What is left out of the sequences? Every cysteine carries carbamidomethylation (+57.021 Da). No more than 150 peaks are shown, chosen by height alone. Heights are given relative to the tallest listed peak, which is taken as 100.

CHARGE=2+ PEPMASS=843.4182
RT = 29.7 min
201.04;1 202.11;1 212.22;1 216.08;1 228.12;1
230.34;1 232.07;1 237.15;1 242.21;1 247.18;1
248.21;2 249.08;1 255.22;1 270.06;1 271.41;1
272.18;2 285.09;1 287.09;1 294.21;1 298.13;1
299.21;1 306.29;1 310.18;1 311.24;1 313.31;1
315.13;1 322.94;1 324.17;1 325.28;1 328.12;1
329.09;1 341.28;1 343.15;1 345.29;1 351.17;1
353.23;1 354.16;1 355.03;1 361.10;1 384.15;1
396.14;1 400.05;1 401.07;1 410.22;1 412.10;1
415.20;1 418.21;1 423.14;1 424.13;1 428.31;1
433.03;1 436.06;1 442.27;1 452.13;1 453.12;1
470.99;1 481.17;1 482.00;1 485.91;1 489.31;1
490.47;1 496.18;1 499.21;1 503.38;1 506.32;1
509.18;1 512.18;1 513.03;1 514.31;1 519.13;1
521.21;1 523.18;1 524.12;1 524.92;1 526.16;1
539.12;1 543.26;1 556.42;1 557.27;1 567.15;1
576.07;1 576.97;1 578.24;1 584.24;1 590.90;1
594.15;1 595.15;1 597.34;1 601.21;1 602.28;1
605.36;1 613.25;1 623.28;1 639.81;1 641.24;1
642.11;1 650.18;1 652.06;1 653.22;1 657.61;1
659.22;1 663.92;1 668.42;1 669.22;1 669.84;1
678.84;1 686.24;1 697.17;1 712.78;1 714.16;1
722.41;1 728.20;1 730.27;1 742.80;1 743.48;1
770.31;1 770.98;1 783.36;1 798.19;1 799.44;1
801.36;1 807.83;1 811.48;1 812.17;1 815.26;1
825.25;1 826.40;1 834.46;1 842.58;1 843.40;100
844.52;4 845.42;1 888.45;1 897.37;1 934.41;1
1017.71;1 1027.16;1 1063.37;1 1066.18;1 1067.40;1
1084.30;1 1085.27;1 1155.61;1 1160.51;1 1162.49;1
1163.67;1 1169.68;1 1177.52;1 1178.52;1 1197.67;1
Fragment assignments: [(248.21, "y2 +TK"), (361.10, "y3 +L"), (418.21, "y4 +G"), (489.31, "y5 +A"), (602.28, "y6 +I"), (659.22, "y7 +G"), (730.27, "y8 +A"), (801.36, "y9 +A"), (888.45, "y10 +S"), (1177.52, "y12 +CE"), (686.24, "y14^2 +GH"), (202.11, "b2 +SN"), (315.13, "b3 +I"), (509.18, "b5 +GH"), (669.22, "b6 +C"), (798.19, "b7 +E"), (1084.30, "b11"), (298.13, "b3-NH3"), (355.03, "b4-NH3"), (1067.40, "b11-NH3"), (287.09, "a3"), (834.46, "precursor-H2O^2"), (490.47, "y5 13C"), (1085.27, "b11 13C"), (1178.52, "y12 13C")]
Proposed peptide: SNIGHCESAAGIAGLTK
Assignment confidence: 0.80
Also possible: SNIGHCESAAGIAGITK (prob. 0.15)
Mass alone cannot separate the I and L versions.

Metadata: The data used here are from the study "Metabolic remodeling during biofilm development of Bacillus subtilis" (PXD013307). Sample: Bacillus subtilis subsp. subtilis NCIB 3610 = ATCC 6051 = DSM 10. Recorded for this sample: strain: NCIB 3610; material: pellicle biofilm cells; time: 28 h. Protease for the digest: trypsin. Precursor fragmentation: HCD. Fragment masses are of low resolution, good to about 0.5 m/z.